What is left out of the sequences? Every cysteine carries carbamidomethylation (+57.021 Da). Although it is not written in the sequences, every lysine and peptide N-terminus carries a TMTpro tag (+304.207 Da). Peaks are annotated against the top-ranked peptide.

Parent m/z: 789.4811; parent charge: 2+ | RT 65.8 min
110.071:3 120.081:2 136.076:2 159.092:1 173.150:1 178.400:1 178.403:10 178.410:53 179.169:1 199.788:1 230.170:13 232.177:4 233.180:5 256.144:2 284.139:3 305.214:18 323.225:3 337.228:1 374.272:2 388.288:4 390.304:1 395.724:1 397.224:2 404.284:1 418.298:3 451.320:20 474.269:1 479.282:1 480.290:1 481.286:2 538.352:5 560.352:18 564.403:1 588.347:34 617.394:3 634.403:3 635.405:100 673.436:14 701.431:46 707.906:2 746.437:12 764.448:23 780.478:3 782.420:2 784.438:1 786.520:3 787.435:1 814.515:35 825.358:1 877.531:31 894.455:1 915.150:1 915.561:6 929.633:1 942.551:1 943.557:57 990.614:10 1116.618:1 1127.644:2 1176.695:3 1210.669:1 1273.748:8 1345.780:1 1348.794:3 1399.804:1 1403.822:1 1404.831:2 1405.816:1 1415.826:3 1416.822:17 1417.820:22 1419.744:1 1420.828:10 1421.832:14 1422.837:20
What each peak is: [(159.092, "immonium W"), (305.214, "whole tag"), (374.272, "a1"), (451.320, "y1"), (538.352, "y2"), (560.352, "a2"), (588.347, "b2"), (617.394, "y3-H2O"), (635.405, "y3"), (673.436, "a3"), (701.431, "b3"), (746.437, "y4-H2O"), (764.448, "y4"), (780.478, "precursor-H2O++"), (786.520, "a4"), (814.515, "b4"), (877.531, "y5"), (915.561, "a5"), (943.557, "b5"), (990.614, "y6"), (1127.644, "b7"), (1176.695, "y7")]
Plausible peptides:
- PWILEPSK | high, 99%
Mods: only the fixed ones | Elemental formula: C63[13C]14H122N12[15N]4O18 | Calculated mass: 1576.9474 Da | Explained intensity: 64% | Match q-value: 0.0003 | Protein: Nuclear pore membrane glycoprotein 210 (NUP210, Q8TEM1) | Measured neutral mass: 1576.948 Da | Order not shown by the fragments: none

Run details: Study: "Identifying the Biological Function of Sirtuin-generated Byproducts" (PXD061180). Species: Homo sapiens. Sample conditions: strain: HCT116; material: cell lysate; extract: soluble fraction after 48-58 °C heat gradient; multiplexed treatments: water control, O-acetyl-ADP-ribose, ADP-ribose, nicotinamide, NAD, AMP (1 mM each). Proteins were subjected to digestion with trypsin. Spectra were recorded on Orbitrap Fusion Lumos using HCD fragmentation.